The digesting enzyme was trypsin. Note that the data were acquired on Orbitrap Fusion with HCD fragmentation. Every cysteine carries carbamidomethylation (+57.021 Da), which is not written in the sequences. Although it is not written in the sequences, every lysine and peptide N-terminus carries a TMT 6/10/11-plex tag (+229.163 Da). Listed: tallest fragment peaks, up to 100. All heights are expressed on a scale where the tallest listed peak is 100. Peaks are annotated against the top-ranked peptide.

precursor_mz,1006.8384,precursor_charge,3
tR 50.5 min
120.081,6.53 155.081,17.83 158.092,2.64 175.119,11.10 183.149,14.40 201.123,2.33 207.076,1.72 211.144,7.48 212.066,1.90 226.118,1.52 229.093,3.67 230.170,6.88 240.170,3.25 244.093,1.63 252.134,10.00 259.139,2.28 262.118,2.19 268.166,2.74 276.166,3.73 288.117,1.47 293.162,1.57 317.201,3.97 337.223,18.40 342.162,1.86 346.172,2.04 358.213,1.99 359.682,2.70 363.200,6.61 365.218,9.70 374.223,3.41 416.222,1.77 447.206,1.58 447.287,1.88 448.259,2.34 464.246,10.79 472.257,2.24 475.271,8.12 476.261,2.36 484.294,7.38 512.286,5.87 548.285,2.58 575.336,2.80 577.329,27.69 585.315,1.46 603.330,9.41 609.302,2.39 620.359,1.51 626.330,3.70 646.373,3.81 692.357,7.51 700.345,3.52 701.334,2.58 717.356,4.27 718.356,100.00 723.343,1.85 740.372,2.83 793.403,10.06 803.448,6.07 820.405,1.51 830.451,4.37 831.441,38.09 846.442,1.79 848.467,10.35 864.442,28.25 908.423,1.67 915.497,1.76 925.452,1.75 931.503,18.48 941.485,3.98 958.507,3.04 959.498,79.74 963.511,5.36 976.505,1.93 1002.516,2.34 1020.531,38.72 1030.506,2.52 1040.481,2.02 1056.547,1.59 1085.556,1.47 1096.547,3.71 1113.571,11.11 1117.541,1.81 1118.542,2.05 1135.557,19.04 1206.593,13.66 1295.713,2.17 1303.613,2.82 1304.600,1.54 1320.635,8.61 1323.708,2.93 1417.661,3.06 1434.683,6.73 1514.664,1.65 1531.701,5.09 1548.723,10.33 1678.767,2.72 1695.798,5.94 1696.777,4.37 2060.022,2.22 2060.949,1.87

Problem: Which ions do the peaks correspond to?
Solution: 175.119 [y1 +R], 276.166 [y2 +T], 363.200 [y3 +S], 464.246 [y4 +T], 577.329 [y5 +I], 692.357 [y6 +D], 793.403 [y7 +T], 864.442 [y8 +A], 963.511 [y9 +V], 1020.531 [y10 +G], 1135.557 [y11 +D], 1206.593 [y12 +A], 1320.635 [y13 +N], 1434.683 [y14 +N], 1548.723 [y15 +N], 1695.798 [y16 +F], 1030.506 [y20++], 317.201 [b1 +S], 374.223 [b2 +G], 475.271 [b3 +T], 603.330 [b4 +Q], 718.356 [b5 +D], 831.441 [b6 +I], 959.498 [b7 +Q], 1056.547 [b8 +P], 1113.571 [b9 +G], 1323.708 [b11 +PL], 158.092 [y1-NH3], 259.139 [y2-NH3], 346.172 [y3-NH3], 1002.516 [y10-H2O], 1117.541 [y11-H2O], 1303.613 [y13-NH3], 1417.661 [y14-NH3], 1531.701 [y15-NH3], 1678.767 [y16-NH3], 585.315 [b4-H2O], 700.345 [b5-H2O], 701.334 [b5-NH3], 941.485 [b7-H2O], 1096.547 [b9-NH3], 575.336 [a4], 803.448 [a6], 931.503 [a7], 1295.713 [a11], 155.081 [int PG], 183.149 [int PL-CO], 211.144 [int PL], 226.118 [int QP], 229.093 [int NN], 244.093 [int QD], 252.134 [int PGP], 262.118 [int FN], 268.166 [int GPL], 288.117 [int ATD], 358.213 [int PLF], 365.218 [int PGPL], 472.257 [int PLFN], 512.286 [int PGPLF], 626.330 [int PGPLFN], 120.081 [immonium F], 230.170 [whole tag], 1118.542 [y11-H2O iso1]

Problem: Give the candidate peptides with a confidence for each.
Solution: SGTQDIQPGPLFNNNADGVATDITSTR
Match confidence: confident

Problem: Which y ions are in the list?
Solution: y1, y2, y3, y4, y5, y6, y7, y8, y9, y10, y11, y12, y13, y14, y15, y16 and y20.

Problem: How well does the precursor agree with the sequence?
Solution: m/z (calc) = 1006.8370; error = +1.3 ppm.